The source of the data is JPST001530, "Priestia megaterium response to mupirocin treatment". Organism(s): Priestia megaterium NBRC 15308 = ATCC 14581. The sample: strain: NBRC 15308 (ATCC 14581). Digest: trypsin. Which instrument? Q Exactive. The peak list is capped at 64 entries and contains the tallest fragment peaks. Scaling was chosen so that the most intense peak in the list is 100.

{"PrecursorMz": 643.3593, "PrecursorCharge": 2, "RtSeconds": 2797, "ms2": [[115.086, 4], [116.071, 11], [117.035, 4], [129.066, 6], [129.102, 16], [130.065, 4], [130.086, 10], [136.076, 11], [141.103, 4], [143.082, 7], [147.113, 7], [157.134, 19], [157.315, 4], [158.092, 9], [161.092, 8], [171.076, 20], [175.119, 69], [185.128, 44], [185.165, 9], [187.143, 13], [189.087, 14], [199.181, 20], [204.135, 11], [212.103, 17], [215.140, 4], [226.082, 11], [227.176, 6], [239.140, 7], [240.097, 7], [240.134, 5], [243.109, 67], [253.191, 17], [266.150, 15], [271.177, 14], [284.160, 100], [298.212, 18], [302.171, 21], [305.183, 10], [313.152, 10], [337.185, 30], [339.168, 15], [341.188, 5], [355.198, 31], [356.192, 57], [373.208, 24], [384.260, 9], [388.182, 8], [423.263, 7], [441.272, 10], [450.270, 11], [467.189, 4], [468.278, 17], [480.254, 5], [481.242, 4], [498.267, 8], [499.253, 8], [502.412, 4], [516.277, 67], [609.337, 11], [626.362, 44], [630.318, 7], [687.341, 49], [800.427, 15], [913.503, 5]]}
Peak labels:
147.113  y1 +K
204.135  y2 +G
305.183  y3 +T
516.277  y5 +PN
630.318  y6 +N
687.341  y7 +G
800.427  y8 +L
913.503  y9 +L
189.087  b2 +ST
302.171  b3 +I
373.208  b4 +A
129.102  y1-H2O
130.086  y1-NH3
498.267  y5-H2O
499.253  y5-NH3
171.076  b2-H2O
284.160  b3-H2O
355.198  b4-H2O
468.278  b5-H2O
161.092  a2
298.212  IAL internal
313.152  PNT internal
First choice: STIALLGNPNTGK 99%
Molecular formula: C55H96N16O19 | Error: +0.2 ppm | Bonds covered: 10 of 12 | Source protein: Ferrous iron transport protein B (feoB, A0A0B6A6R0) | Observed mass: 1284.704 Da | Order not fixed by the main ion series: S1-T2, P9-N10